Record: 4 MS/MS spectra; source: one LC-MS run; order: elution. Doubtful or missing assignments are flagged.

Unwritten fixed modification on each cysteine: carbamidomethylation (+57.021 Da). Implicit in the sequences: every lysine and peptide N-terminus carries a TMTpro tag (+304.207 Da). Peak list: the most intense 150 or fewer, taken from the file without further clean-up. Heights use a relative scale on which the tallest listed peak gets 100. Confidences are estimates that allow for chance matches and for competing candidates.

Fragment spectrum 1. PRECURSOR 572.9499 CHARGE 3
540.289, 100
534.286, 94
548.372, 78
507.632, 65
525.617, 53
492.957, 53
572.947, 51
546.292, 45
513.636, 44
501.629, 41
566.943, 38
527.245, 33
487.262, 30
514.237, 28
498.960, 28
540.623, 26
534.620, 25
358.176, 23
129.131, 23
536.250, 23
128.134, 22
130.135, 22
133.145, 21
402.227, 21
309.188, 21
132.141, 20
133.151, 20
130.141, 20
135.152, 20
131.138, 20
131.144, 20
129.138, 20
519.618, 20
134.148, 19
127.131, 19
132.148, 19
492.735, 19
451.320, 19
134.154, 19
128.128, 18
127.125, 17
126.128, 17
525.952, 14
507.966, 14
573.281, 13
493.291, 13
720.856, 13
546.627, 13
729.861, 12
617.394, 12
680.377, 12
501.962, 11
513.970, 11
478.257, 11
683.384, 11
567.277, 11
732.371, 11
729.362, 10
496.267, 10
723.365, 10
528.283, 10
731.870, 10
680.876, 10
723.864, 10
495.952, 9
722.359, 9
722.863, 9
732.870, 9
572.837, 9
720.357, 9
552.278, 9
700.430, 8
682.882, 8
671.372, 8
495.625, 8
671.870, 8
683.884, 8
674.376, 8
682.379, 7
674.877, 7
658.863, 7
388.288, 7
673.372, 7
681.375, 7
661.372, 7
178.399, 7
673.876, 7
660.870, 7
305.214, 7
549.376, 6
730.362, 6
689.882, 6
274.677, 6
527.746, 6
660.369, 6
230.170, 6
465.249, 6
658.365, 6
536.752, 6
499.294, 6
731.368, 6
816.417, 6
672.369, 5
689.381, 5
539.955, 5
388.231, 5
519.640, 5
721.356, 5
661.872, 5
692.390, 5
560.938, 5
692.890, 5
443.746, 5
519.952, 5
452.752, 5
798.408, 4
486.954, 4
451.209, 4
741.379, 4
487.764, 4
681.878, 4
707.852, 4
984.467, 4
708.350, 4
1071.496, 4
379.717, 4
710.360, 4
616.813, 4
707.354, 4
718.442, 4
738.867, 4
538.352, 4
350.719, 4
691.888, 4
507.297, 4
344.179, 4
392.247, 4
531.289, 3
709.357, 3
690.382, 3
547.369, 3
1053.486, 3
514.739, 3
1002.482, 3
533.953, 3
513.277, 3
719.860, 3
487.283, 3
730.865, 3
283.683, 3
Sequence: SRS[+79.9663]WTS[+79.9663]PK
Est. probability: 80%
Lower-ranked matches: SRS[+79.9663]WT[+79.9663]SPK [15%]
The site of the modification is ambiguous.
Protein's organism: Homo sapiens
Measured neutral mass: 1715.828 Da
Peak identities under the best match: 126.128 reporter; 127.125 reporter; 127.131 reporter; 128.128 reporter; 128.134 reporter; 129.131 reporter; 129.138 reporter; 130.135 reporter; 130.141 reporter; 131.138 reporter; 131.144 reporter; 132.141 reporter; 132.148 reporter; 133.145 reporter; 133.151 reporter; 134.148 reporter; 134.154 reporter; 135.152 reporter; 274.677 b2 2+; 305.214 cleaved tag; 309.188 b3-H3PO4 2+; 358.176 b3 2+; 392.247 b1; 402.227 b4-H3PO4 2+; 451.320 y1; 452.752 b5-H3PO4 2+; 492.735 b5-H2O 2+; 536.250 b6-H3PO4 2+; 536.752 b6-H3PO4 2+ isotope; 540.289 precursor-H3PO4 3+; 540.623 precursor-H3PO4 3+ isotope; 548.372 y2; 549.376 y2 isotope; 566.943 precursor-H2O 3+; 567.277 precursor-H2O 3+ isotope; 572.947 precursor 3+; 573.281 precursor 3+ isotope; 617.394 y3-H3PO4; 718.442 y4-H3PO4; 798.408 y4-H2O; 816.417 y4; 984.467 b5-H2O; 1071.496 b6-H3PO4

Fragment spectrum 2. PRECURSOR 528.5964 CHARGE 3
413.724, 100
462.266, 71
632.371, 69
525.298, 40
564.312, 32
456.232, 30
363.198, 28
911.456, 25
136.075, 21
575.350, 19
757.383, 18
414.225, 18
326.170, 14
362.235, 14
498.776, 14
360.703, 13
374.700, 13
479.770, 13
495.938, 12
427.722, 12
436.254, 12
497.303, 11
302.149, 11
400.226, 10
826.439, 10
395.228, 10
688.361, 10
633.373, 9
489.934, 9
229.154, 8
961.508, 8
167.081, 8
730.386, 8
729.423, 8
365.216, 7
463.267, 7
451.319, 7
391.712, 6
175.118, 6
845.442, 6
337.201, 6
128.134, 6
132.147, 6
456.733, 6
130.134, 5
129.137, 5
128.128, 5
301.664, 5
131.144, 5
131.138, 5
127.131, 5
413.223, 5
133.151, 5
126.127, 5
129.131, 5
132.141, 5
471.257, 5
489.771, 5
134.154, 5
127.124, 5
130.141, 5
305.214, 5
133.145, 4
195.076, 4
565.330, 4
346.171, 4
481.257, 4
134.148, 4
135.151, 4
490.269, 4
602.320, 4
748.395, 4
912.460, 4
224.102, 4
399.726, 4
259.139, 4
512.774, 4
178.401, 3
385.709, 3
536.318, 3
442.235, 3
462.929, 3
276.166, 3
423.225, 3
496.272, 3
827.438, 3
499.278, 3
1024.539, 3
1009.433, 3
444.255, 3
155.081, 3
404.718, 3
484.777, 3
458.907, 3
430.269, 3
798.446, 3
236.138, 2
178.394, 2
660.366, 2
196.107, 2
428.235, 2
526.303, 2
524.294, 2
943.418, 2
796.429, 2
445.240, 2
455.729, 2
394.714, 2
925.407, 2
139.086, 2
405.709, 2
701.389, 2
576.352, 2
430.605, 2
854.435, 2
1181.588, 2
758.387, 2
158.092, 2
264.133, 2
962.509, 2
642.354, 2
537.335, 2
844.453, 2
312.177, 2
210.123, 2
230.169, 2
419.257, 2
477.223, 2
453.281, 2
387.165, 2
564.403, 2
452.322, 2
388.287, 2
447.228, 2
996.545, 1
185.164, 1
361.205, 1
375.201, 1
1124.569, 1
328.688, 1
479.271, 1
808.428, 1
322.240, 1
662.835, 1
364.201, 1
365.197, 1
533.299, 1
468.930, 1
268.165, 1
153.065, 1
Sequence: GYYS[+79.9663]PGIVSTR
Est. probability: 99%
Lower-ranked matches: nothing close
Formula: C62[13C]7H108N15[15N]2O23P
Error: -2.7 ppm
Explained intensity: 50%
Protein's organism: Homo sapiens
Measured neutral mass: 1582.767 Da
Peak identities: 126.127 reporter; 127.124 reporter; 127.131 reporter; 128.128 reporter; 128.134 reporter; 129.131 reporter; 129.137 reporter; 130.134 reporter; 130.141 reporter; 131.138 reporter; 131.144 reporter; 132.141 reporter; 132.147 reporter; 133.145 reporter; 133.151 reporter; 134.148 reporter; 134.154 reporter; 135.151 reporter; 136.075 imm(Y); 155.081 internal-PG; 158.092 y1-NH3; 175.118 y1; 259.139 y2-NH3; 268.165 internal-PGI; 276.166 y2; 305.214 cleaved tag; 346.171 y3-NH3; 362.235 b1; 363.198 y3; 364.201 y3 isotope; 365.216 y7 2+; 399.726 y8-H3PO4 2+; 444.255 y4-H2O; 445.240 y4-NH3; 462.266 y4; 463.267 y4 isotope; 481.257 y9-H3PO4 2+; 495.938 precursor-H3PO4 3+; 496.272 precursor-H3PO4 3+ isotope; 497.303 a2; 525.298 b2; 526.303 b2 isotope; 575.350 y5; 576.352 y5 isotope; 632.371 y6; 633.373 y6 isotope; 660.366 a3; 688.361 b3; 729.423 y7; 757.383 b4-H3PO4; 758.387 b4-H3PO4 isotope; 798.446 y8-H3PO4; 854.435 b5-H3PO4; 911.456 b6-H3PO4; 912.460 b6-H3PO4 isotope; 961.508 y9-H3PO4; 962.509 y9-H3PO4 isotope; 1009.433 b6; 1024.539 b7-H3PO4; 1124.569 y10-H3PO4

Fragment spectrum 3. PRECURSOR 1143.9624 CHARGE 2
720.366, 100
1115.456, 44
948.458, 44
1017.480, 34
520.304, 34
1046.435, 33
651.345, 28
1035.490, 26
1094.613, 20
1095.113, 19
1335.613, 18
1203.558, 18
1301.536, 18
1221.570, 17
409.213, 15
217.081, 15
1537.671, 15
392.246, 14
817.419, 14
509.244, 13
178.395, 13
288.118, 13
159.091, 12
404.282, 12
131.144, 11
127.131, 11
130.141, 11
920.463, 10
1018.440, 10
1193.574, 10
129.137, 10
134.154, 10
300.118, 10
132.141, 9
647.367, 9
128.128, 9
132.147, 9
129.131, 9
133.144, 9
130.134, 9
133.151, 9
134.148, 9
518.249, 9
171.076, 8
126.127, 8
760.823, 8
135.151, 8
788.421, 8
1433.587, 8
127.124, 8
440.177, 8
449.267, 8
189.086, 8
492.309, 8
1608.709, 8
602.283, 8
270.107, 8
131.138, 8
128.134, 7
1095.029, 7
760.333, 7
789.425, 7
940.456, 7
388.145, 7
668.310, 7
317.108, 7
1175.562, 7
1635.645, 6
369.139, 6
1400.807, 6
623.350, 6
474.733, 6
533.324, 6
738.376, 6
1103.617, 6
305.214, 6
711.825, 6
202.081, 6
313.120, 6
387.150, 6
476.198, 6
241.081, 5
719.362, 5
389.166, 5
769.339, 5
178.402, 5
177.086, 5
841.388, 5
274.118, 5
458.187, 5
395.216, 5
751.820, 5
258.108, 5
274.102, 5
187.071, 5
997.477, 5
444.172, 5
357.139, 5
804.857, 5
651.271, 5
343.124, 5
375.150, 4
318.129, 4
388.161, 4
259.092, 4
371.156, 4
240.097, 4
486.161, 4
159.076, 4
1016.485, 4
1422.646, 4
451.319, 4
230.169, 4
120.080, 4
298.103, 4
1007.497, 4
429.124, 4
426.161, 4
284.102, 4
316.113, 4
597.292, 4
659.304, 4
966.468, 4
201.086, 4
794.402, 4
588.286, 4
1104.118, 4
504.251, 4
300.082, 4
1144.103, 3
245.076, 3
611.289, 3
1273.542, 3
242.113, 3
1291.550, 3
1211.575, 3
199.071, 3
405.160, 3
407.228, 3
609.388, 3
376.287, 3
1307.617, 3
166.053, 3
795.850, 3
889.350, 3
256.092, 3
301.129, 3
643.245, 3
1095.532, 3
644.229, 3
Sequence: SGAMS[+79.9663]PMSWNSDASTSEAS
Est. probability: 99%
Lower-ranked matches: nothing close
Formula: C83[13C]7H141N22[15N]2O39PS2
Error: -1.7 ppm
Explained intensity: 60%
Protein's organism: Homo sapiens
Measured neutral mass: 2285.910 Da
Peak identities: 126.127 reporter; 127.124 reporter; 127.131 reporter; 128.128 reporter; 128.134 reporter; 129.131 reporter; 129.137 reporter; 130.134 reporter; 130.141 reporter; 131.138 reporter; 131.144 reporter; 132.141 reporter; 132.147 reporter; 133.144 reporter; 133.151 reporter; 134.148 reporter; 134.154 reporter; 135.151 reporter; 159.076 y2-H2O; 159.091 imm(W); 171.076 internal-ST-H2O; 177.086 y2; 187.071 internal-DA; 189.086 internal-ST; 199.071 internal-SE-H2O; 201.086 internal-EA; 202.081 internal-NS; 217.081 internal-SE; 256.092 internal-SDA-H2O; 274.102 internal-SDA; 274.118 internal-SW; 288.118 y3-H2O; 300.118 internal-TSE-H2O; 301.129 internal-WN; 305.214 cleaved tag; 317.108 internal-NSD; 318.129 internal-TSE; 375.150 y4-H2O; 387.150 internal-MSW-H2O; 388.145 internal-NSDA; 388.161 internal-SWN; 389.166 internal-TSEA; 392.246 b1; 405.160 internal-MSW; 449.267 b2; 476.198 y5-H2O; 492.309 a3; 520.304 b3; 623.350 a4; 651.345 b4; 720.366 b5-H3PO4; 817.419 b6-H3PO4; 948.458 b7-H3PO4; 1018.440 a7; 1035.490 b8-H3PO4; 1046.435 b7; 1115.456 b8-H2O; 1221.570 b9-H3PO4; 1301.536 b9-H2O; 1335.613 b10-H3PO4; 1422.646 b11-H3PO4; 1433.587 b10; 1537.671 b12-H3PO4; 1608.709 b13-H3PO4; 1635.645 b12

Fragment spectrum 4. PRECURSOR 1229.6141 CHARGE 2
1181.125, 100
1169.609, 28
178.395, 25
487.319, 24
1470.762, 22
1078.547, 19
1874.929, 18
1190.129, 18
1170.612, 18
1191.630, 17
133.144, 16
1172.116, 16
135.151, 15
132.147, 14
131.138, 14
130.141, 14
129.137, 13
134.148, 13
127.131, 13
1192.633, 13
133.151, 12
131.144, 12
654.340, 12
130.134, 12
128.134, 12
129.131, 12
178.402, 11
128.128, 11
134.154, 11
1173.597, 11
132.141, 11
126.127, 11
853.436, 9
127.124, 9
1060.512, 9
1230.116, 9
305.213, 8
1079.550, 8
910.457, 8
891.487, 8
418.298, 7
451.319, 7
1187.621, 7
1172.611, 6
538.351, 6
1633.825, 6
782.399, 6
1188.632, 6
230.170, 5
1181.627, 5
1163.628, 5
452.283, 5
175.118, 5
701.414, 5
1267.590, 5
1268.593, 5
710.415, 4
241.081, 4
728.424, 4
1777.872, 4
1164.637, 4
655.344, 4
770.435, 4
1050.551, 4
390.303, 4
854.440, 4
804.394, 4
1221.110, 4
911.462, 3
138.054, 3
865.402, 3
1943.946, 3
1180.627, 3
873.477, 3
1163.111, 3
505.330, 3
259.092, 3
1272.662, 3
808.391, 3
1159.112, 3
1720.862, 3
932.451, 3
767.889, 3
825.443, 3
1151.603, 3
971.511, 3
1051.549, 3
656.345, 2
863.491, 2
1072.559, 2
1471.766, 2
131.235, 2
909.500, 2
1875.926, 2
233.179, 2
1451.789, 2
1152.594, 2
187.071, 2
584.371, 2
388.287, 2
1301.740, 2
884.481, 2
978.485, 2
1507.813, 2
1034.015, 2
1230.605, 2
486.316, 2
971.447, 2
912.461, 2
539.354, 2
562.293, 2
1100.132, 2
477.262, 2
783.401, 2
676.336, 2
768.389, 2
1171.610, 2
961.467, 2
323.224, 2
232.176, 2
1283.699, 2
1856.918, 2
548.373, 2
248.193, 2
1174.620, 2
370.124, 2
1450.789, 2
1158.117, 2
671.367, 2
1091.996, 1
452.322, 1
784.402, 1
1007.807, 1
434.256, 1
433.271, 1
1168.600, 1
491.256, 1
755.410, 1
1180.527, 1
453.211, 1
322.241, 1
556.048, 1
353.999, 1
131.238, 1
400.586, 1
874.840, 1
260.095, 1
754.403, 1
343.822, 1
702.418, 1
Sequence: FSDQAGPAIPTSNS[+79.9663]YSK
Est. probability: 95%
Lower-ranked matches: nothing close
Formula: C93[13C]14H167N22[15N]4O37P
Error: +2.5 ppm
Explained intensity: 50%
Protein's organism: Homo sapiens
Measured neutral mass: 2457.214 Da
Peak identities: 126.127 reporter; 127.124 reporter; 127.131 reporter; 128.128 reporter; 128.134 reporter; 129.131 reporter; 129.137 reporter; 130.134 reporter; 130.141 reporter; 131.138 reporter; 131.144 reporter; 132.141 reporter; 132.147 reporter; 133.144 reporter; 133.151 reporter; 134.148 reporter; 134.154 reporter; 135.151 reporter; 305.213 cleaved tag; 451.319 y1; 452.283 b1; 452.322 y1 isotope; 538.351 y2; 539.354 y2 isotope; 654.340 b3; 655.344 b3 isotope; 656.345 b3 2nd isotope; 701.414 y3; 702.418 y3 isotope; 754.403 y12-H3PO4 2+; 770.435 y4-H3PO4; 782.399 b4; 783.401 b4 isotope; 784.402 b4 2nd isotope; 825.443 a5; 853.436 b5; 854.440 b5 isotope; 884.481 y5-H3PO4; 910.457 b6; 911.462 b6 isotope; 912.461 b6 2nd isotope; 971.511 y6-H3PO4; 1050.551 a8; 1051.549 a8 isotope; 1072.559 y7-H3PO4; 1078.547 b8; 1079.550 b8 isotope; 1163.628 a9; 1164.637 a9 isotope; 1169.609 y8-H3PO4; 1170.612 y8-H3PO4 isotope; 1171.610 y8-H3PO4 2nd isotope; 1180.627 precursor-H3PO4 2+; 1191.630 b9; 1192.633 b9 isotope; 1267.590 y8; 1268.593 y8 isotope; 1450.789 y11-H3PO4; 1451.789 y11-H3PO4 isotope; 1507.813 y12-H3PO4

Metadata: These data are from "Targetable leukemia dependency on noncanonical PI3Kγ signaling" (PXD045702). Species of origin: Homo sapiens. Urea lysis, reduction/alkylation, LysC/trypsin digestion, TMTpro-18plex labelling, Fe-NTA phosphopeptide enrichment (mini-phos), StageTip desalting; nanoLC on Accucore C18 column, Orbitrap Fusion Lumos with FAIMSpro, high-resolution MS2. Conditions of this sample: extract: phosphopeptide enrichment (Fe-NTA). The digest was prepared with trypsin. Note that the data were acquired on Orbitrap Fusion Lumos with HCD fragmentation.